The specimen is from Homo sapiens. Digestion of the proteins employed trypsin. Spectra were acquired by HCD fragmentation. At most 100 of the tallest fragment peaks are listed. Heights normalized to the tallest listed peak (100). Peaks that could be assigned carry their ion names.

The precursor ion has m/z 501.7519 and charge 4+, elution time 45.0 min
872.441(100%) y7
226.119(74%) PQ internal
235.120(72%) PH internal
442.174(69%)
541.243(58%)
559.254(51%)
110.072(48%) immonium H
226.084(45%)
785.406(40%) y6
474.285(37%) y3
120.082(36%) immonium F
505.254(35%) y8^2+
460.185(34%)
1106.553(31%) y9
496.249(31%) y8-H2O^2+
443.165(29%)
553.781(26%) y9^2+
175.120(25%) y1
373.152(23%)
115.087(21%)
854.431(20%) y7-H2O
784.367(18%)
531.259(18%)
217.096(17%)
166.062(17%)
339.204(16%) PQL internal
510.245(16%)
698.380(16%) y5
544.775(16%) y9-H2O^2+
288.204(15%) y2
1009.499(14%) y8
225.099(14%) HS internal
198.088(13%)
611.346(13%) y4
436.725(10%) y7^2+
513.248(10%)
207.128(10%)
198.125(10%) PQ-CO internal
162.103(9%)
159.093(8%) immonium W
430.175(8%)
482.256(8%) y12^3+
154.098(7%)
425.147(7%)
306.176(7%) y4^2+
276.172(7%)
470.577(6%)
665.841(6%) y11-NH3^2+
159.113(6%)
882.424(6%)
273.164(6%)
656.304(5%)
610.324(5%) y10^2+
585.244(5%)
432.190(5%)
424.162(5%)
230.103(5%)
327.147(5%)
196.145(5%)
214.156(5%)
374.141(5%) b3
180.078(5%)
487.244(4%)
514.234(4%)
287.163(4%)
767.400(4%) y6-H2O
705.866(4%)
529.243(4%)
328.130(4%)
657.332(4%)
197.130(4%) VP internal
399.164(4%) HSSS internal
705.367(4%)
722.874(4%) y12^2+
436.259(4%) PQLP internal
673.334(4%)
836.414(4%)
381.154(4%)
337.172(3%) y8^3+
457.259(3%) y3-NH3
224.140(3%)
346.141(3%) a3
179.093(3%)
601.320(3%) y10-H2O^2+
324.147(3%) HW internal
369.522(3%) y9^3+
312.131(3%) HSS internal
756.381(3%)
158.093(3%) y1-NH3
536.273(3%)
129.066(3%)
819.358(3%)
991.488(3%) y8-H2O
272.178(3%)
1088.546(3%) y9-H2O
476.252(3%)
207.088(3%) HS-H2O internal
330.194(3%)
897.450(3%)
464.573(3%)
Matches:
1) [-17.0265]-QDFSVPQLPHSSSHWLR, 0.99
PTMs: cyclisation to pyroglutamate on the N-terminus
Molecular formula: C91H130N26O26
Calculated monoisotopic mass: 2002.9650 Da
Precursor mass error: +6.7 ppm
Explained intensity: 56%
Cleavages seen: 12 of 16
From protein: Melanocyte protein PMEL (PMEL, P40967)
Species: Homo sapiens